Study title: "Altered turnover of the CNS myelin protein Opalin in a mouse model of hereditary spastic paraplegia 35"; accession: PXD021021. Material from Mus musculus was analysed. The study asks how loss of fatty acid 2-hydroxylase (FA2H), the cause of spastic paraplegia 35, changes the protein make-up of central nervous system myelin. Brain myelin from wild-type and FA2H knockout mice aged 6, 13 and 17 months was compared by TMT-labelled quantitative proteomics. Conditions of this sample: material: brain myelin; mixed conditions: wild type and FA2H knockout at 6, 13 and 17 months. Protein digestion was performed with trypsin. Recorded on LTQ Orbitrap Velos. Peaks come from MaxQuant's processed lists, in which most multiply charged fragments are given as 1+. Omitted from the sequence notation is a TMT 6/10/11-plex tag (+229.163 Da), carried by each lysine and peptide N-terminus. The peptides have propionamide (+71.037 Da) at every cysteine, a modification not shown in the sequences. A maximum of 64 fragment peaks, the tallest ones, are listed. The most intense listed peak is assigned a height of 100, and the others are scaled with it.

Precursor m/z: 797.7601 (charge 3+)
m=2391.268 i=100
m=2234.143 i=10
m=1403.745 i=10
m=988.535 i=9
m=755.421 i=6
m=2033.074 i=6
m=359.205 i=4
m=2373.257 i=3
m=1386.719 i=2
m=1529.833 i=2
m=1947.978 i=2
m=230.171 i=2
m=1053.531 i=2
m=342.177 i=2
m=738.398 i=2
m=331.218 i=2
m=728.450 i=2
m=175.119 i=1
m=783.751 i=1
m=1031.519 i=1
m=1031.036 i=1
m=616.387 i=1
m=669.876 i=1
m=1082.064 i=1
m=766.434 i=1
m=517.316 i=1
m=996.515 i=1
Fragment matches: y1 = 175.12, intact tag = 230.17, b1 = 331.22, y3-NH3 = 342.18, y3 = 359.21, b10++ = 669.88, b5 = 728.45, b12-NH3++ = 738.40, b7 = 988.54, y10 = 996.52, y20++ = 1031.04, y11 = 1053.53, y14-NH3 = 1386.72, y14 = 1403.75, y19 = 1947.98, b18 = 2033.07, prec = 2391.27
Likeliest peptide: TILGNMEPPRGPPVSGAEPSR (90%)
PTMs: only the fixed ones
Chemical formula: C100[13C]4H172N29[15N]O32S
Calculated monoisotopic mass: 2390.2579 Da
Mass error: +0.2 ppm
Matched intensity: 84%
Bonds covered: 8 of 20
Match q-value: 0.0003
Protein: non-specific serine/threonine protein kinase (Araf, E9Q0P8)
Species: Mus musculus
Neutral mass: 2390.258 Da
Order taken from the database: L3-N5, M6-E7, P8-R10, P12-E18, P19-S20